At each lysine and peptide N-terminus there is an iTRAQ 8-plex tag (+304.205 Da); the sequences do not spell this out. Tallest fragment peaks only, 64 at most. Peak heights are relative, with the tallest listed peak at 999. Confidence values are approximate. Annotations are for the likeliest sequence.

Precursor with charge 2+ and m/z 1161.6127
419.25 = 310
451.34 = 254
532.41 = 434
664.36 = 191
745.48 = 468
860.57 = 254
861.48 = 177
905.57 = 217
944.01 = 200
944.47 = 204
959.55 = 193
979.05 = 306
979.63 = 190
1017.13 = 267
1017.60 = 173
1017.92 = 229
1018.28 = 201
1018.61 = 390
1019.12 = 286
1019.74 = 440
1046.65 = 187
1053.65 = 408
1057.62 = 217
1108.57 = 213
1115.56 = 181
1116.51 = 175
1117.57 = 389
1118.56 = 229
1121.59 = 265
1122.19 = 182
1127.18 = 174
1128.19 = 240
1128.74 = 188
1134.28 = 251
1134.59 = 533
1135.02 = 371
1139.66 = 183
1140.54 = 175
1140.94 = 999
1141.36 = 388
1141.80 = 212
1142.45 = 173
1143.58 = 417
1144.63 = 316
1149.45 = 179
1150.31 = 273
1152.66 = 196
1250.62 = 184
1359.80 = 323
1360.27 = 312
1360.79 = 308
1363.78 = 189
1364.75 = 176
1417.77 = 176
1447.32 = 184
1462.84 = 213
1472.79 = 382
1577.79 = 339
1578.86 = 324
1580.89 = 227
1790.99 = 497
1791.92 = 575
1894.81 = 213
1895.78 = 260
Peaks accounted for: 451.34 (y1 +K); 745.48 (y3 +MY); 860.57 (y4 +D); 959.55 (y5 +V); 1417.77 (y9); 1580.89 (y10 +Y); 1790.99 (y12 +PI); 419.25 (b1 +N); 532.41 (b2 +L); 905.57 (b5 +PIY); 1121.59 (b7 +SE); 1250.62 (b8 +E); 1363.78 (b9 +I); 1462.84 (b10 +V); 1577.79 (b11 +D); 1152.66 (prec-H2O²⁺); 861.48 (y4 isotope); 1364.75 (b9 isotope); 1578.86 (b11 isotope); 1791.92 (y12 isotope)
Plausible peptides:
1. NLPIYSEEIVDMYK (prob. 0.99)
Precursor error: -14.2 ppm | Source protein: Myosin-9 (Myh9, Q62812) | Residues: 126-139 | Taxon: Rattus norvegicus | Precursor neutral mass: 2321.211 Da

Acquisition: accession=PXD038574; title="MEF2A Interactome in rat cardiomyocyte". The sample was sourced from Rattus norvegicus. The sample: strain: Sprague Dawley; material: primary neonatal cardiomyocytes; treatment: anti-Flag immunoprecipitation; medium: DMEM/F12 with 10% fetal bovine serum; mixed conditions: 3 Flag-MEF2A transfected and 3 non-transfected control IPs. The protease here was trypsin. Precursors were fragmented using CID; instrument: Orbitrap Fusion. Fragment masses are of low resolution, good to about 0.5 m/z.